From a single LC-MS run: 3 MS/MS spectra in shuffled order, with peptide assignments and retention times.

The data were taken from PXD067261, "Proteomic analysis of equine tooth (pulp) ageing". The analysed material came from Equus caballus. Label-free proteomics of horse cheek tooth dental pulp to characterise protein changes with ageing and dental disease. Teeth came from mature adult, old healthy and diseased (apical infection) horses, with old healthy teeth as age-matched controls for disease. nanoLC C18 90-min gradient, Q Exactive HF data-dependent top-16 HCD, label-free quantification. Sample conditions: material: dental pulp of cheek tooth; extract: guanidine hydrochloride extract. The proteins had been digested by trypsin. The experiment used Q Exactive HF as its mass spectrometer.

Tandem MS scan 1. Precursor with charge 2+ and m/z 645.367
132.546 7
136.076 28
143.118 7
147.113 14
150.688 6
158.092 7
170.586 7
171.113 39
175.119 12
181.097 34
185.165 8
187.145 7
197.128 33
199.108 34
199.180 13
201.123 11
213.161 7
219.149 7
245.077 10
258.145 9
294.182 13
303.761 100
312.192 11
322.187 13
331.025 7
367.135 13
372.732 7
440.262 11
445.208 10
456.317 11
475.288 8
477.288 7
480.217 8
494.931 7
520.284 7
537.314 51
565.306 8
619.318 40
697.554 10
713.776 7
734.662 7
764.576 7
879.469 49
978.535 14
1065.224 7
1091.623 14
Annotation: 175.119 is y1 +R; 322.187 is y2 +F; 619.318 is y5 +PAE; 879.469 is y7 +FI; 978.535 is y8 +V; 1091.623 is y9 +L; 199.108 is b2 +PT; 312.192 is b3 +L; 158.092 is y1-NH3; 537.314 is y9-H2O++; 181.097 is b2-H2O; 294.182 is b3-H2O; 171.113 is a2; 185.165 is int. LV-CO; 213.161 is int. LV; 445.208 is int. PAEF
Assignment: PTLVFIPAEFR
How sure: 99%
Not ruled out: none found
tR = 66.5 min

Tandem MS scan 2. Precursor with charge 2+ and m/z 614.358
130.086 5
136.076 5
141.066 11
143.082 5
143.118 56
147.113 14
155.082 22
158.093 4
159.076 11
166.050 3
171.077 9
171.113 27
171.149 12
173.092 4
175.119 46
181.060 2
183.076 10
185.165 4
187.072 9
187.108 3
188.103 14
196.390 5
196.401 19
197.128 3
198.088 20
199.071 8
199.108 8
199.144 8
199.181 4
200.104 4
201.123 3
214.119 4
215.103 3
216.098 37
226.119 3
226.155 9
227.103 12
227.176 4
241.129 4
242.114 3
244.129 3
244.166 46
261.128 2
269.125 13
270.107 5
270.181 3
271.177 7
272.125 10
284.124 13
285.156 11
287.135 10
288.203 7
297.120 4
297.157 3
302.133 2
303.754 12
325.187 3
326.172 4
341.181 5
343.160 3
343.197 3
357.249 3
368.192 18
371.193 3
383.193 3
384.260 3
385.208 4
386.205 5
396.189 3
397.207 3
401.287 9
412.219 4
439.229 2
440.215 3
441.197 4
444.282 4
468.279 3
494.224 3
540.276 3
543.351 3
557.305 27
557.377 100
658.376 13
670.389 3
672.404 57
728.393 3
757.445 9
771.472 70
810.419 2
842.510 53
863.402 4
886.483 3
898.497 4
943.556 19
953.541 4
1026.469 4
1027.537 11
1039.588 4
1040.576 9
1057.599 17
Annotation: 175.119 is y1 +R; 288.203 is y2 +I; 401.287 is y3 +I; 557.377 is y5 +GV; 672.404 is y6 +D; 771.472 is y7 +V; 842.510 is y8 +A; 943.556 is y9 +T; 1057.599 is y10 +N; 171.113 is b2 +AV; 285.156 is b3 +N; 386.205 is b4 +T; 158.093 is y1-NH3; 271.177 is y2-NH3; 384.260 is y3-NH3; 1039.588 is y10-H2O; 1040.576 is y10-NH3; 368.192 is b4-H2O; 439.229 is b5-H2O; 440.215 is b5-NH3; 143.118 is a2; 155.082 is int. TA-H2O; 173.092 is int. TA; 187.108 is int. VD-CO; 188.103 is int. NT-CO; 198.088 is int. NT-H2O; 199.181 is int. II-CO; 214.119 is int. VN; 215.103 is int. VD; 216.098 is int. NT; 227.176 is int. II; 269.125 is int. NTA-H2O; 270.181 is int. GVI; 272.125 is int. VDG; 287.135 is int. NTA; 343.160 is int. AVDG; 371.193 is int. VDGV; 385.208 is int. DGVI
Assignment: AVNTAVDGVIIR
How sure: 99%
Not ruled out: none found
tR = 43.6 min

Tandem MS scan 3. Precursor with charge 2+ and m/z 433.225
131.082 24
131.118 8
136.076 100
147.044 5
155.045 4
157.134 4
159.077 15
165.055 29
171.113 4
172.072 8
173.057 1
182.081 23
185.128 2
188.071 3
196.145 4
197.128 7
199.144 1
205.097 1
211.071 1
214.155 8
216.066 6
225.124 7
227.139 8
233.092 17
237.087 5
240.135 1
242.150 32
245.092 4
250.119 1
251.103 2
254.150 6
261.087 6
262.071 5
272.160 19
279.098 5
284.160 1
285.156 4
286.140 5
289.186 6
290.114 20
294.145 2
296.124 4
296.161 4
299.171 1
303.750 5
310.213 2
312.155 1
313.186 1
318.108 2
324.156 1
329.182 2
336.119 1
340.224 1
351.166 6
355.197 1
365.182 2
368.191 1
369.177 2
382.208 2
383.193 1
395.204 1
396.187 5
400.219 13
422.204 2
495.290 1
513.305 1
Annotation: 182.081 is y1 +Y; 296.124 is y2 +N; 159.077 is b2 +SA; 272.160 is b3 +I; 400.219 is b4 +Q; 513.305 is b5 +L; 279.098 is y2-NH3; 336.119 is y3-NH3; 254.150 is b3-H2O; 382.208 is b4-H2O; 383.193 is b4-NH3; 495.290 is b5-H2O; 131.082 is a2; 157.134 is int. AI-CO; 171.113 is int. LG; 172.072 is int. GN; 185.128 is int. AI; 214.155 is int. IQ-CO; 242.150 is int. IQ; 285.156 is int. LGN; 299.171 is int. QLG; 313.186 is int. AIQ; 136.076 is immonium Y
Assignment: SAIQLGNY
How sure: 98%
Not ruled out: none found
tR = 49.2 min